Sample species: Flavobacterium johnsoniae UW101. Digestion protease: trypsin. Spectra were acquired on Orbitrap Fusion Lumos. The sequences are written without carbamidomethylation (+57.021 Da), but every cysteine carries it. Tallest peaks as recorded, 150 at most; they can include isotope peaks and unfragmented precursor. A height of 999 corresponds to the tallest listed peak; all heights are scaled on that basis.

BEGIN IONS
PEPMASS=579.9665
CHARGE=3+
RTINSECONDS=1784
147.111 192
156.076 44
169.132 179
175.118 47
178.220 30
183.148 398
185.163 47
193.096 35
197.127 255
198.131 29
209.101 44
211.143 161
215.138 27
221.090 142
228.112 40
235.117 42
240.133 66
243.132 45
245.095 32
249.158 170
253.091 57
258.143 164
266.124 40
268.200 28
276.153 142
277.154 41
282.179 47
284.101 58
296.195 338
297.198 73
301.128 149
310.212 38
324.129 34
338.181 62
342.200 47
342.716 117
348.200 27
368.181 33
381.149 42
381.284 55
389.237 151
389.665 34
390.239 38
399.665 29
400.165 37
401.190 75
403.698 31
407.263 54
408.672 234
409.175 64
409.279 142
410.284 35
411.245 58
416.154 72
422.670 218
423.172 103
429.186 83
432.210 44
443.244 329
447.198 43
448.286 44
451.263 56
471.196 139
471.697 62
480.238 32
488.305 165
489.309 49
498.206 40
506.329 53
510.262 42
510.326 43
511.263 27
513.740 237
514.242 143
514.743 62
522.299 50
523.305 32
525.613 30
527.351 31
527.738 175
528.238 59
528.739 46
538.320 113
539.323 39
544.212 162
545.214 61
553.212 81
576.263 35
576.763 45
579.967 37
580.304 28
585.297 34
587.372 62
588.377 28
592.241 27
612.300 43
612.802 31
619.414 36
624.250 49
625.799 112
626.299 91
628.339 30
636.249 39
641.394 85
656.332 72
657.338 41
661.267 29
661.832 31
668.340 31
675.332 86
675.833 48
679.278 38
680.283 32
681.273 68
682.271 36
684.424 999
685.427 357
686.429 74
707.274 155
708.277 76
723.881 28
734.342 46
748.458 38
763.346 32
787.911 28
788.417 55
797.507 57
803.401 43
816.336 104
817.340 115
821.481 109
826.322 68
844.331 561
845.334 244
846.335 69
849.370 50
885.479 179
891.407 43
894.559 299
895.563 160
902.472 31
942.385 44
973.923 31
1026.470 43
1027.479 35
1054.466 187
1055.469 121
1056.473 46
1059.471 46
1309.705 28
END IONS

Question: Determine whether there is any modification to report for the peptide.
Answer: Yes, it has deamidation on N5.

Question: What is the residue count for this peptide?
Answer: Residue count: 15.

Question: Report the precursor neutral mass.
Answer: Using (m/z − 1.00728) × 3, the mass is 1736.878 Da.

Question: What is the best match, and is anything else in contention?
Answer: YGAHN[+0.9840]YHPLPVVLEK
P(correct): 0.98
Alternatives: nothing close

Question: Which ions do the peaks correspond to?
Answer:
147.111  y1
276.153  y2
389.237  y3
488.305  y4
587.372  y5
684.424  y6
342.716  y6 2+
797.507  y7
894.559  y8
1309.705  y11
723.881  y12 2+
787.911  y14 2+
525.613  y14 3+
221.090  b2
429.186  b4
544.212  b5
707.274  b6
844.331  b7
422.670  b7 2+
471.196  b8 2+
1054.466  b9
527.738  b9 2+
576.263  b10 2+
625.799  b11 2+
675.332  b12 2+
258.143  y2-H2O
826.322  b7-H2O
193.096  a2
401.190  a4
679.278  a6
816.336  a7
1026.470  a9
579.967  precursor 3+
169.132  PV-CO internal
183.148  PL-CO internal
197.127  PV internal
209.101  AH internal
211.143  PL internal
215.138  LE-CO internal
235.117  HP internal
243.132  LE internal
253.091  HN[+0.9840] internal
266.124  GAH internal
296.195  PVV internal
301.128  YH internal
310.212  LPV internal
324.129  AHN[+0.9840] internal
342.200  VLE internal
348.200  HPL internal
381.149  GAHN[+0.9840] internal
407.263  PLPV internal
409.279  LPVV internal
416.154  HN[+0.9840]Y internal
506.329  PLPVV internal
511.263  YHPL internal
538.320  PVVLE internal
553.212  HN[+0.9840]YH internal
619.414  PLPVVL internal
198.131  PV internal M+1
277.154  y2 M+1
297.198  PVV internal M+1
390.239  y3 M+1
410.284  LPVV internal M+1
423.172  b7 2+ M+1
471.697  b8 2+ M+1
489.309  y4 M+1
528.238  b9 2+ M+1
528.739  b9 2+ M+2
539.323  PVVLE internal M+1
545.214  b5 M+1
576.763  b10 2+ M+1
580.304  precursor 3+ M+1
588.377  y5 M+1
626.299  b11 2+ M+1
675.833  b12 2+ M+1
680.283  a6 M+1
685.427  y6 M+1
686.429  y6 M+2
708.277  b6 M+1
845.334  b7 M+1
846.335  b7 M+2
895.563  y8 M+1
1027.479  a9 M+1
1055.469  b9 M+1
1056.473  b9 M+2